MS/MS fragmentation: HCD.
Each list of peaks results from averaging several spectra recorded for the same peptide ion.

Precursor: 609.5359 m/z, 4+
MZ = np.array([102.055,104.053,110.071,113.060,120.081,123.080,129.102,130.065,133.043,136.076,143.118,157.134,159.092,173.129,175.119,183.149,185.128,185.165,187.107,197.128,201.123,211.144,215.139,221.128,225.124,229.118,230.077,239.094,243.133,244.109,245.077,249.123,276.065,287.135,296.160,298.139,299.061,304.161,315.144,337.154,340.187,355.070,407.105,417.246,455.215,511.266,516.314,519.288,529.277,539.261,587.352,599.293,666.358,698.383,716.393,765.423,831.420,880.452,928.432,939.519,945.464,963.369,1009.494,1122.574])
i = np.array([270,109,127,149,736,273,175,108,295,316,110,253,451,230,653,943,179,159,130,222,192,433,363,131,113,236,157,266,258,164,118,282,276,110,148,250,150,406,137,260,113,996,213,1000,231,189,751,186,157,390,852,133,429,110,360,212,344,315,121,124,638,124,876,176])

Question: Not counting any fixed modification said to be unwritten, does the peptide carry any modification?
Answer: Yes, it carries carbamidomethylation on C7.

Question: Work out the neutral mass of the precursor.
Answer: Taking the proton mass 1.00728 off the m/z and then multiplying by 4 gives 2434.114 Da.

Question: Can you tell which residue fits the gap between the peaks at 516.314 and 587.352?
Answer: A difference of 71.038 is observed; it matches alanine (A), residue mass 71.037.

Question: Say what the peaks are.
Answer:
| m/z | ion |
|---|---|
| 175.119 | y1 |
| 304.161 | y2 |
| 417.246 | y3 |
| 516.314 | y4 |
| 587.352 | y5 |
| 716.393 | y6 |
| 831.420 | y7 |
| 945.464 | y8 |
| 243.133 | b2 |
| 963.369 | b8 |
| 287.135 | y2-NH3 |
| 698.383 | y6-H2O |
| 928.432 | y8-NH3 |
| 225.124 | b2-H2O |
| 296.160 | b3-H2O |
| 539.261 | b5-H2O |
| 102.055 | a1 |
| 215.139 | a2 |
| 315.144 | int AGW |
| 407.105 | int MC[Carbamidomethyl]D |
| 104.053 | imm(M) |
| 133.043 | imm(C(cam)) |
| 159.092 | imm(W) |

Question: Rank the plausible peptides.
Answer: ELAGWMC[Carbamidomethyl]DVLDSINDEAVIER, probability 0.99

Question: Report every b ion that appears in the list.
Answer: b2 and b8.

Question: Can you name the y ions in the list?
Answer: y1, y2, y3, y4, y5, y6, y7 and y8.

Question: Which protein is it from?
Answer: Serine hydroxymethyltransferase (glyA, P0A825), residues 381 to 401.

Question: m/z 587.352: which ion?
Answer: The peak at m/z 587.352 is the ion y5, which here means the last 5 residues (AVIER), charge 1+.